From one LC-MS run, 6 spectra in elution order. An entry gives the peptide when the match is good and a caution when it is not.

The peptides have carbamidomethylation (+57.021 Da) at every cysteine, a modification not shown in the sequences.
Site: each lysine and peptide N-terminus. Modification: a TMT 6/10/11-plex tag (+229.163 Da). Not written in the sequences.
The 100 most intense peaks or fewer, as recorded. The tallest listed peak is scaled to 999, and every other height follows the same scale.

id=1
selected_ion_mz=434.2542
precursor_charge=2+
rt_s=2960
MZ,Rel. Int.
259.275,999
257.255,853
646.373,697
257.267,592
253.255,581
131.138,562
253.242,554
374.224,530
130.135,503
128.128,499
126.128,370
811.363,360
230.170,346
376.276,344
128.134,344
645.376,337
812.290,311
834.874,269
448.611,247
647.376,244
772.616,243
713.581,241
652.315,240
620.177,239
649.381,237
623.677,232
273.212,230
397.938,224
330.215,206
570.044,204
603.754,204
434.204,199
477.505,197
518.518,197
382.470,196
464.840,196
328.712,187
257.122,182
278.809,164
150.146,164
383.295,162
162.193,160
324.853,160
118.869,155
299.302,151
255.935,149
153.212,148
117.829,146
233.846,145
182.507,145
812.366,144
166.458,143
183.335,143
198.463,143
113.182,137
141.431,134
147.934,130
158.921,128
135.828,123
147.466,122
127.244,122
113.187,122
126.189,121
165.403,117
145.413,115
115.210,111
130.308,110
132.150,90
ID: no reliable match

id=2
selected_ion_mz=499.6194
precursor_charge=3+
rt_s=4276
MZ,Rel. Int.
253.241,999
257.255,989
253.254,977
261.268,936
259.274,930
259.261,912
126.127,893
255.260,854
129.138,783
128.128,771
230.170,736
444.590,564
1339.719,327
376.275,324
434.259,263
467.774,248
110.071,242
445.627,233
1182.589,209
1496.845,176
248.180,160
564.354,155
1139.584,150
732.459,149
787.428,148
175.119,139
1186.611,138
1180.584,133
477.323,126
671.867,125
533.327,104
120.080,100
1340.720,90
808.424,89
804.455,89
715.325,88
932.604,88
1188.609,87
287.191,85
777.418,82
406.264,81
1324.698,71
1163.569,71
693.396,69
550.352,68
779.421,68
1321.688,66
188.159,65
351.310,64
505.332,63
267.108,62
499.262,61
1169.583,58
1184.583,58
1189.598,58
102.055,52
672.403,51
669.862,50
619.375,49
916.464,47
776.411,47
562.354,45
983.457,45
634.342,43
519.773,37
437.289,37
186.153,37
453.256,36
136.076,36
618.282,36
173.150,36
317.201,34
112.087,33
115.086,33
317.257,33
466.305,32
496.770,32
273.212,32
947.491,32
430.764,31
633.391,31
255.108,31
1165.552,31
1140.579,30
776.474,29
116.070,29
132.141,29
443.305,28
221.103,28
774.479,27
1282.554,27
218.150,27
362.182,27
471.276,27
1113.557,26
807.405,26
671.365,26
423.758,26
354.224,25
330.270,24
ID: GFVRDDTTK 90%
Formula: C60[13C]8H111N15[15N]2O20
Intensity explained: 29%
Order taken from the database: D6-T7
Peak labels: 376.275 y1+, 477.323 y2+, 693.396 y4+, 808.424 y5+, 287.191 b1+, 434.259 b2+, 533.327 b3+, 804.455 b5+, 947.491 y6-NH3+, 672.403 b4-NH3+, 787.428 b5-NH3+, 406.264 a2+, 505.332 a3+, 1496.845 precursor+, 112.087 imm(R-NH3), 120.080 imm(F), 230.170 tag ion, 126.127 reporter ion, 128.128 reporter ion, 129.138 reporter ion

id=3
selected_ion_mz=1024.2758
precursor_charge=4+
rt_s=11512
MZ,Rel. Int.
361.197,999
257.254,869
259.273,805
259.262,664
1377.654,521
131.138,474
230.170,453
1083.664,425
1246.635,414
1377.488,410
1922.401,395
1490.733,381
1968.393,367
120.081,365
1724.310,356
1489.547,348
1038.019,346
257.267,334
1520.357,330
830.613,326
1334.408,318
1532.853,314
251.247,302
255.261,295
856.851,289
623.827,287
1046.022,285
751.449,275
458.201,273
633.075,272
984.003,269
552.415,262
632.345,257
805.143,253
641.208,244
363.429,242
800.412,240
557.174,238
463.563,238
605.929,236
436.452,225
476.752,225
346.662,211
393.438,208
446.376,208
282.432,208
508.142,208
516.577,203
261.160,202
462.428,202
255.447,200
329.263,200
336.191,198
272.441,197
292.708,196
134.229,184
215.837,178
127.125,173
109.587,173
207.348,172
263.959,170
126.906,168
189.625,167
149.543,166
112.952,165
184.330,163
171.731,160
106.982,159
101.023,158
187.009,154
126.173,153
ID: ERLETVSSDQLEEFLVSANNILGDENKEDWR 60%; or other 40%
Peak labels: 361.197 y2+, 1377.654 y9+, 1490.733 y10+, 1246.635 b9+, 623.827 b9++, 800.412 b12-NH3++, 120.081 imm(F), 230.170 tag ion, 127.125 reporter ion, 131.138 reporter ion

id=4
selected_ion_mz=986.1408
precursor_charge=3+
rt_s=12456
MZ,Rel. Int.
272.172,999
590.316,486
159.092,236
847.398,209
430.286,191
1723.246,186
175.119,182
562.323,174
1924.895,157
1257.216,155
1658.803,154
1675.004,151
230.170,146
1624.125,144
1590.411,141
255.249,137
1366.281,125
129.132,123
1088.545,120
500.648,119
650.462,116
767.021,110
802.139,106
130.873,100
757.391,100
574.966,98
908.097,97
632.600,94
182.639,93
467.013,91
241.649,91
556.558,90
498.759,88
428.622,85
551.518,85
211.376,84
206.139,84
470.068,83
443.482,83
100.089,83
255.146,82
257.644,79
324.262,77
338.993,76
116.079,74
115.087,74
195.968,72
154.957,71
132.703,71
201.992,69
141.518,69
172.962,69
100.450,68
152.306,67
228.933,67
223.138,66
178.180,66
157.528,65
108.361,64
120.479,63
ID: SLCPCWDQTLIFEELDIYGDPR 60%; or other 40%
Peak labels: 175.119 y1+, 272.172 y2+, 430.286 b2+, 590.316 b3+, 847.398 b5+, 255.146 y2-NH3+, 562.323 a3+, 159.092 imm(W), 230.170 tag ion, 129.132 reporter ion

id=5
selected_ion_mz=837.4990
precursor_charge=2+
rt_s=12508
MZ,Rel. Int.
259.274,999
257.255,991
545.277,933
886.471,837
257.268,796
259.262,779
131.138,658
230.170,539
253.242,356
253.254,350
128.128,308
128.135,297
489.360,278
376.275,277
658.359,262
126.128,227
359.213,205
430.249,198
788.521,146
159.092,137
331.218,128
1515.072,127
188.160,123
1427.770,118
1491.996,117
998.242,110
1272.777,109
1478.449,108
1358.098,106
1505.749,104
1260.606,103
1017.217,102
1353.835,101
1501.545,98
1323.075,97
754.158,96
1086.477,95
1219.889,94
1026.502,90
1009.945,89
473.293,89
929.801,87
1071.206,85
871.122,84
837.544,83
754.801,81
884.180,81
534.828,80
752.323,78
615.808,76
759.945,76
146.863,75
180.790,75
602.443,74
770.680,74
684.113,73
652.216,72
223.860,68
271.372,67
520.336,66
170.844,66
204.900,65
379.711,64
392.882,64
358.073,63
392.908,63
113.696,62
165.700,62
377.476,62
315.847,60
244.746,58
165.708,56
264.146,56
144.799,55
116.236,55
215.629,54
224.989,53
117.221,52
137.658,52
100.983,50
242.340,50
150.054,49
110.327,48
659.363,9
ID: EADILDWLLK 95%
Formula: C73[13C]8H130N14[15N]2O21
Intensity explained: 38%
Order taken from the database: L5-D6
Peak labels: 376.275 y1+, 489.360 y2+, 602.443 y3+, 788.521 y4+, 359.213 b1+, 430.249 b2+, 545.277 b3+, 658.359 b4+, 886.471 b6+, 331.218 a1+, 159.092 imm(W), 230.170 tag ion, 126.128 reporter ion, 128.128 reporter ion, 128.135 reporter ion, 131.138 reporter ion, 659.363 b4+ iso1

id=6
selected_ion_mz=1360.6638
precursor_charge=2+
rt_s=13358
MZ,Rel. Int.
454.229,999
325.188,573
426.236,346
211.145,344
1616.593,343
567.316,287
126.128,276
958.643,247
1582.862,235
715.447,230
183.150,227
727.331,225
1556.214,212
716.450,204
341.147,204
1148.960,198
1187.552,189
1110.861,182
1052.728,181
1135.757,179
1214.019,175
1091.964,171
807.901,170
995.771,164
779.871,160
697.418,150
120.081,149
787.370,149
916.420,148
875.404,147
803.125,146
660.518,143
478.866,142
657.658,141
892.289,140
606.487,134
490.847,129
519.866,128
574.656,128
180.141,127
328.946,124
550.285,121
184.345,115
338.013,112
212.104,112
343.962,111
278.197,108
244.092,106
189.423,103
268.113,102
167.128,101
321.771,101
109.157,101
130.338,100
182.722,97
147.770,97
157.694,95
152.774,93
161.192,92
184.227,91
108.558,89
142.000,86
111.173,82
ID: unidentified

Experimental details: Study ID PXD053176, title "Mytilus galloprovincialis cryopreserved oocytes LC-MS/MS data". In terms of species, the sample is from Mytilus galloprovincialis. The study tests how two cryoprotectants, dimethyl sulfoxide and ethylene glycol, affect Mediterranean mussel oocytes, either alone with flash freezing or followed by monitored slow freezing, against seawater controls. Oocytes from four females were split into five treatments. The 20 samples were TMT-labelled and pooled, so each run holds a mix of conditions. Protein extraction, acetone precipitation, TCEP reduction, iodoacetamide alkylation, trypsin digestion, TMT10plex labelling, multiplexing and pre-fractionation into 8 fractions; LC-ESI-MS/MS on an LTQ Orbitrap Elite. Conditions of this sample: material: oocytes; multiplexed conditions: seawater control, DMSO 1.5 M, ethylene glycol 1.5 M, each cryoprotectant with flash freezing or monitored slow freezing; fraction: 5. Digest: trypsin. Instrument for these spectra: LTQ Orbitrap Elite.